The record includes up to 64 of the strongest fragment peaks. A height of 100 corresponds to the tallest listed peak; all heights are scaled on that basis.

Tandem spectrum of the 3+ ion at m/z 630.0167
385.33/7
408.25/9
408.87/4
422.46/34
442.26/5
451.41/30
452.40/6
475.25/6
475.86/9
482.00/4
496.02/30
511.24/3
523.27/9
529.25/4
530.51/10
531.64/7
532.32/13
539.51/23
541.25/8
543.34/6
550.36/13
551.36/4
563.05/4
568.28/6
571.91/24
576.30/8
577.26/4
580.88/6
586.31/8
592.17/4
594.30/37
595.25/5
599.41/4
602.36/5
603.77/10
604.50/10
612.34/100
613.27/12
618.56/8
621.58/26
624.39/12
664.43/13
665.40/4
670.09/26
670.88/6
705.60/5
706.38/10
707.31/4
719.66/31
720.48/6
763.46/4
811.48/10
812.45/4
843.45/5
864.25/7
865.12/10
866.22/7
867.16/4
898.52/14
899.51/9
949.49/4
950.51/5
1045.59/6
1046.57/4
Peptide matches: {"[TMTpro]-SGAWHFSFNVK[TMTpro]": "almost certain, 99%"}
Mods: a TMTpro tag on the N-terminus and a TMTpro tag on K11
Precursor mass error: -0.3 ppm
Explained intensity: 58%
Protein match: Band 4.1-like protein 3 (EPB41L3, Q9Y2J2)
Residues: 177-187
Protein's organism: Homo sapiens
Precursor neutral mass: 1887.028 Da
Order taken from the database: S1-W4
Identified fragments:
385.33/7 = n/a
408.25/9 = n/a
408.87/4 = n/a
422.46/34 = b(5)++
442.26/5 = n/a
451.41/30 = y(1)
452.40/6 = y(1) isotope
475.25/6 = n/a
475.86/9 = n/a
482.00/4 = n/a
496.02/30 = b(6)++
511.24/3 = n/a
523.27/9 = y(6)++
529.25/4 = n/a
530.51/10 = n/a
531.64/7 = n/a
532.32/13 = y(2)-H2O
539.51/23 = b(7)++
541.25/8 = n/a
543.34/6 = n/a
550.36/13 = y(2)
551.36/4 = y(2) isotope
563.05/4 = n/a
568.28/6 = n/a
571.91/24 = n/a
576.30/8 = n/a
577.26/4 = n/a
580.88/6 = n/a
586.31/8 = n/a
592.17/4 = n/a
594.30/37 = n/a
595.25/5 = n/a
599.41/4 = n/a
602.36/5 = n/a
603.77/10 = b(8)-H2O++
604.50/10 = n/a
612.34/100 = b(8)++
613.27/12 = n/a
618.56/8 = n/a
621.58/26 = n/a
624.39/12 = p-H2O+++
664.43/13 = y(3)
665.40/4 = y(3) isotope
670.09/26 = b(9)++
670.88/6 = n/a
705.60/5 = n/a
706.38/10 = b(4)
707.31/4 = b(4) isotope
719.66/31 = b(10)++
720.48/6 = n/a
763.46/4 = n/a
811.48/10 = y(4)
812.45/4 = y(4) isotope
843.45/5 = b(5)
864.25/7 = n/a
865.12/10 = n/a
866.22/7 = n/a
867.16/4 = n/a
898.52/14 = y(5)
899.51/9 = y(5) isotope
949.49/4 = n/a
950.51/5 = n/a
1045.59/6 = y(6)
1046.57/4 = y(6) isotope

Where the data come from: Taxon: Homo sapiens. Sample conditions: strain: neuroblastoma cell line expressing inducible ALK-BirA*; material: cells; extract: streptavidin pull-down of biotinylated proteins. Cleavage enzyme: trypsin. Instrument and fragmentation method: Orbitrap Fusion Lumos, CID. Fragment m/z values are accurate only to about 0.5.